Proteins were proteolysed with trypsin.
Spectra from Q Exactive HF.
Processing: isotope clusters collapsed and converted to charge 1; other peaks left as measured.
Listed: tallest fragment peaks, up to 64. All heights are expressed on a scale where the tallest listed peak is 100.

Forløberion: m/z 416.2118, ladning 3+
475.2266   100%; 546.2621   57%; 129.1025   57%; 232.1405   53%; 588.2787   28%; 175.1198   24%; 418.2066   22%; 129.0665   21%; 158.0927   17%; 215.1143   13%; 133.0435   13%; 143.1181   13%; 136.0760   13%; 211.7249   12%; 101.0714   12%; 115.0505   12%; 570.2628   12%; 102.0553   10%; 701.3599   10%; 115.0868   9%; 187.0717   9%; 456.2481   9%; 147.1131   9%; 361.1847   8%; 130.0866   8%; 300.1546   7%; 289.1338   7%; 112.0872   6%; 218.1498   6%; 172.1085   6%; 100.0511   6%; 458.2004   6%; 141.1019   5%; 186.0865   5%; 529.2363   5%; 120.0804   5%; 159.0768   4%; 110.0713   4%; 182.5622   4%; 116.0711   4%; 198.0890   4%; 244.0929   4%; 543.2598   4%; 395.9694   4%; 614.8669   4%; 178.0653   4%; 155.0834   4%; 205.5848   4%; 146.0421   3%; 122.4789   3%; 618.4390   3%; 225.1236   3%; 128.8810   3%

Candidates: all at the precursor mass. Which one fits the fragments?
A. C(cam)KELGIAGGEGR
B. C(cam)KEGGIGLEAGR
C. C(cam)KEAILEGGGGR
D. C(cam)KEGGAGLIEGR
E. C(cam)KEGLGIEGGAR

Option A.

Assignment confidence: 95%
Annotated peaks: y5 (475.2266) | y6 (546.2621) | y2 (232.1405) | b5 (588.2787) | y1 (175.1198) | y4 (418.2066) | internal AG (129.0665) | y1-NH3 (158.0927) | y2-NH3 (215.1143) | a1 (133.0435) | internal AG-CO (101.0714) | internal GG (115.0505) | b5-H2O (570.2628) | immonium E (102.0553) | b6 (701.3599) | internal GE (187.0717) | y3 (361.1847) | internal ELG (300.1546) | b2 (289.1338) | immonium R-NH3 (112.0872) | y5-NH3 (458.2004) | internal AGG (186.0865) | y6-NH3 (529.2363) | internal GE-CO (159.0768) | internal GGE (244.0929)